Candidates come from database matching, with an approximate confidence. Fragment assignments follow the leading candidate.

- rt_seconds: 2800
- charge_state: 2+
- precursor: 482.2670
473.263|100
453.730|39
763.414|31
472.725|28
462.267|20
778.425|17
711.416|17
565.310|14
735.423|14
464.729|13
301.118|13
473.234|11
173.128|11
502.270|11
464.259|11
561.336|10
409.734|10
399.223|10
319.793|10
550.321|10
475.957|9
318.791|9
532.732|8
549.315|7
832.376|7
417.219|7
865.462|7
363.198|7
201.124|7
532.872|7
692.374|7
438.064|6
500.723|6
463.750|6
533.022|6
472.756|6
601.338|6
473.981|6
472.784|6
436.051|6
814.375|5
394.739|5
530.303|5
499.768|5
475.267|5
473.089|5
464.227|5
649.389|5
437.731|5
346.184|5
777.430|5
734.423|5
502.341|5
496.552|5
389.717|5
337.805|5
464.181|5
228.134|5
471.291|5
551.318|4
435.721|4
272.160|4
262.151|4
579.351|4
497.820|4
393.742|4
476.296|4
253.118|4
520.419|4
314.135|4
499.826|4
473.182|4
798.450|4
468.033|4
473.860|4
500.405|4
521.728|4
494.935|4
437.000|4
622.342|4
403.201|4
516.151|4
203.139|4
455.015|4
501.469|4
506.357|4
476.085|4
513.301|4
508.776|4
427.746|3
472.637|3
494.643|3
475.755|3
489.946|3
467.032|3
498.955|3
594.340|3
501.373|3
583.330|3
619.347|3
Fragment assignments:
- 173.128: a2
- 201.124: b2
- 262.151: y2
- 272.160: b3
- 363.198: y3
- 403.201: b4
- 462.267: y4
- 473.263: parent-H2O 2+
- 502.270: b5
- 561.336: y5
- 583.330: b6-H2O
- 601.338: b6
- 692.374: y6
- 763.414: y7
Ranking:
* SIAMVVTSR, probability 99%
Formula: C40H74N12O13S
Calculated mass: 962.5219 Da
Error: -2.5 ppm
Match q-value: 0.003
Order not fixed by the main ion series: S1-I2, S8-R9

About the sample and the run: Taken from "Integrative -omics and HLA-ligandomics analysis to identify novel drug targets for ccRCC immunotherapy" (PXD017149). The sample originates from Homo sapiens. Sample details: material: tumor tissue; clinical group: clear cell renal cell carcinoma; extract: HLA class I peptides (W6/32 immunoprecipitation). The peptides under study were measured in the absence of a protease digestion step. The mass spectrometer used was LTQ Orbitrap, with CID as the fragmentation method.